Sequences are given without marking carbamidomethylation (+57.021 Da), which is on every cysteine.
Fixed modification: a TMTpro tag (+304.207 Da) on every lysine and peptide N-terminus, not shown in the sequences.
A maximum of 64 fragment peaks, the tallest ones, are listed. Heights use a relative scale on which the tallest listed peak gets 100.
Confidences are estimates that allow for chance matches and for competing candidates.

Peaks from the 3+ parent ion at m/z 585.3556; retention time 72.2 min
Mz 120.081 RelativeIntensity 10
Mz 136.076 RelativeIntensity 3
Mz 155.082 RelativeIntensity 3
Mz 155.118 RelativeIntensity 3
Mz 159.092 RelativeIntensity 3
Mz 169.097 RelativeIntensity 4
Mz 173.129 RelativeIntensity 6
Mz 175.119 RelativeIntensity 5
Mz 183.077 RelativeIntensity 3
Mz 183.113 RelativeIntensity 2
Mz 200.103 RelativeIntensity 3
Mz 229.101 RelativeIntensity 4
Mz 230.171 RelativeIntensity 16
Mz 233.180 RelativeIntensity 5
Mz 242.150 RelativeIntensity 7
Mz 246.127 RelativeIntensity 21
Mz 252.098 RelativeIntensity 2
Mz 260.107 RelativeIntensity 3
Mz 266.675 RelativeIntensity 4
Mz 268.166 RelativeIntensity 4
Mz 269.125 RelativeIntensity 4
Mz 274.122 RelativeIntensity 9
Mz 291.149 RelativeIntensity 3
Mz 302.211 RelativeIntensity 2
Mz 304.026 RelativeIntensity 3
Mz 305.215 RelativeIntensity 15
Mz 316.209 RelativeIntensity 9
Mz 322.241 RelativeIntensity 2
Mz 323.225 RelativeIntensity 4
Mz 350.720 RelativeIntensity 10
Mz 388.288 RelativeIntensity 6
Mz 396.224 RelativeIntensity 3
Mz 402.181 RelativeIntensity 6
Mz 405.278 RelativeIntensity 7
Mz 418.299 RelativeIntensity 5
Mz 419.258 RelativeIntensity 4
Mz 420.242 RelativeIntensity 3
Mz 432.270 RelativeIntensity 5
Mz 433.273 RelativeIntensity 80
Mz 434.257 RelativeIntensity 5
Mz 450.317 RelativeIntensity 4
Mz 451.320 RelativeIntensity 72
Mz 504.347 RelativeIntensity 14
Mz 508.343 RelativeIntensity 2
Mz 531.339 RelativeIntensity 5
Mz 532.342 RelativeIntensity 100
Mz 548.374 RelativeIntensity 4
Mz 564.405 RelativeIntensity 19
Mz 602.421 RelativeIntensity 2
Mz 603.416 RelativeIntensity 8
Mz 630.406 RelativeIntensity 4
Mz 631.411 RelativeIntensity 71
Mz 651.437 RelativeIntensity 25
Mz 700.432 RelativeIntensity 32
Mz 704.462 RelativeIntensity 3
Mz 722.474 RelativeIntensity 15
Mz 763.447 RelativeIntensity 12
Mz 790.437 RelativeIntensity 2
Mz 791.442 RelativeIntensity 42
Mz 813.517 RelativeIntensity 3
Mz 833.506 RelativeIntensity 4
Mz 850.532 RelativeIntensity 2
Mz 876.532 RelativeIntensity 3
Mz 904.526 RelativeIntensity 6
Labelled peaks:
int CL-CO	246.127
int CL	274.122
tag ion	305.215
a1	405.278
b1	433.273
y1	451.320
a2	504.347
b2	532.342
y2	564.405
a3	603.416
b3	631.411
Putative peptide: QVVTNACLIK, high
Formula: C65[13C]14H138N16[15N]4O21S
Calculated monoisotopic mass: 1753.0417 Da
Intensity explained: 55%
Bonds covered: 5 of 9
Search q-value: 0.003
Observed mass: 1753.045 Da
Order not fixed by the main ion series: T4-L8

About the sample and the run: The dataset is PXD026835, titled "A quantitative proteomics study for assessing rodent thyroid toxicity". The material is from Rattus norvegicus. Conditions of this sample: strain: Wistar (RjHan:WI), male; material: liver; fraction: 1. Proteins were cut into peptides with trypsin. Acquisition details: instrument Q Exactive HF, fragmentation HCD.